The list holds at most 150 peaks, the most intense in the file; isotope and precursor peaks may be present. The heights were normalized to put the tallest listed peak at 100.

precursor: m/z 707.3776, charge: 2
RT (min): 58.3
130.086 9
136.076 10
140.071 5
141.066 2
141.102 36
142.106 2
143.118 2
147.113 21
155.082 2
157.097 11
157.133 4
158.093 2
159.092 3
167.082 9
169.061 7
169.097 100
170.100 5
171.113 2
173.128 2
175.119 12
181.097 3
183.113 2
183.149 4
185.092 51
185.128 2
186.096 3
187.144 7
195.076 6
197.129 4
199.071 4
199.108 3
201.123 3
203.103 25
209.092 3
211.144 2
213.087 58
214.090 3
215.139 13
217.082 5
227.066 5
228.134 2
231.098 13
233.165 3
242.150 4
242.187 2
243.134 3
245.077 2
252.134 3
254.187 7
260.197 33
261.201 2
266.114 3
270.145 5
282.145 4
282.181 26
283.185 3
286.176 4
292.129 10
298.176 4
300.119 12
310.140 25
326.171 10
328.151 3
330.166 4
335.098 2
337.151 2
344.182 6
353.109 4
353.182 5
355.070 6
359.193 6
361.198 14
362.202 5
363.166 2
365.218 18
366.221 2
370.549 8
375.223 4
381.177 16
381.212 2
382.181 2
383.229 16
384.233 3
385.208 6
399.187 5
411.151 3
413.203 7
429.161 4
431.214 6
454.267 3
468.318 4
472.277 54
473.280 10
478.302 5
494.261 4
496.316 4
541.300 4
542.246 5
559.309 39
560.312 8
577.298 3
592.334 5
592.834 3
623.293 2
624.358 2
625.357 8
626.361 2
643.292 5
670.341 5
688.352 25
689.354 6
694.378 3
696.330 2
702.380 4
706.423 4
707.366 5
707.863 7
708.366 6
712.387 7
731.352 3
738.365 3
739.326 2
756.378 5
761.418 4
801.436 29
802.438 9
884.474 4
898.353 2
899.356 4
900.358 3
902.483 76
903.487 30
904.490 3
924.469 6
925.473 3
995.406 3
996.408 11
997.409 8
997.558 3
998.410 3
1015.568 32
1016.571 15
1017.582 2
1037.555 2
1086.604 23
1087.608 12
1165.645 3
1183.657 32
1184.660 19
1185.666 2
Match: (ac)-STPAITLESPDIK
ID confidence: confident, 99%
Other possibilities: n/a
Bond coverage: 11 of 12
Neutral mass: 1412.741 Da
Residues the ladder does not order: S1-T2
Explained peaks: 169.097 [PA internal] | 902.483 [y8] | 213.087 [b2-H2O] | 472.277 [y4] | 185.092 [SP internal] | 559.309 [y5] | 141.102 [PA-CO internal] | 260.197 [y2] | 1015.568 [y9] | 1183.657 [y11] | 903.487 [y8 13C] | 801.436 [y7] | 282.181 [PAI internal] | 203.103 [a2] | 310.140 [b3-H2O] | 688.352 [y6] | 1086.604 [y10] | 147.113 [y1] | 1184.660 [y11 13C] | 381.177 [b4-H2O] | 383.229 [TPAI internal] | 1016.571 [y9 13C] | 231.098 [b2] | 215.139 [IT internal] | 300.119 [SPD internal] | 1087.608 [y10 13C] | 157.097 [SP-CO internal] | 326.171 [PDI internal] | 473.280 [y4 13C] | 130.086 [y1-NH3] | 167.082 [SP-H2O internal] | 802.438 [y7 13C] | 560.312 [y5 13C] | 625.357 [PAITLE internal] | 413.203 [SPDI internal] | 187.144 [IT-CO internal] | 924.469 [b9-H2O] | 344.182 [TLE internal] | 431.214 [TLES internal] | 689.354 [y6 13C] | 670.341 [y6-H2O] | 399.187 [b4] | 170.100 [PA internal 13C] | 270.145 [TPA internal] | 592.334 [y11++] | 217.082 [ES internal] | 541.300 [y5-H2O] | 157.133 [AI-CO internal] | 884.474 [y8-H2O] | 496.316 [PAITL internal] | 286.176 [AIT internal] | 330.166 [LES internal] | 375.223 [y3] | 429.161 [ESPD internal] | 197.129 [IT-H2O internal] | 199.071 [ES-H2O internal] | 494.261 [b5-H2O] | 904.490 [y8 13C2] | 214.090 [b2-H2O 13C] | 252.134 [TPA-H2O internal] | 186.096 [SP internal 13C] | 454.267 [y4-H2O] | 328.151 [b3] | 925.473 [b9-H2O 13C] | 384.233 [TPAI internal 13C] | 283.185 [PAI internal 13C] | 1165.645 [y11-H2O] | 199.108 [TP internal] | 243.134 [LE internal] | 592.834 [y11++ 13C] | 181.097 [TP-H2O internal] | 997.558 [y9-H2O] | 382.181 [b4-H2O 13C] | 261.201 [y2 13C] | 626.361 [PAITLE internal 13C] | 1185.666 [y11 13C2] | 242.187 [y2-H2O] | 185.128 [AI internal] | 171.113 [TP-CO internal] | 1017.582 [y9 13C2] | 142.106 [PA-CO internal 13C]

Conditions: Biological source: Homo sapiens. The sample: clinical group: histologically normal; time: fetal; material: ovary; extract: SDS-PAGE gel protein fractionation; method: gel fractionation, LTQ Orbitrap Velos; fraction: 19. Proteolytic enzyme: trypsin. Frag. method: HCD.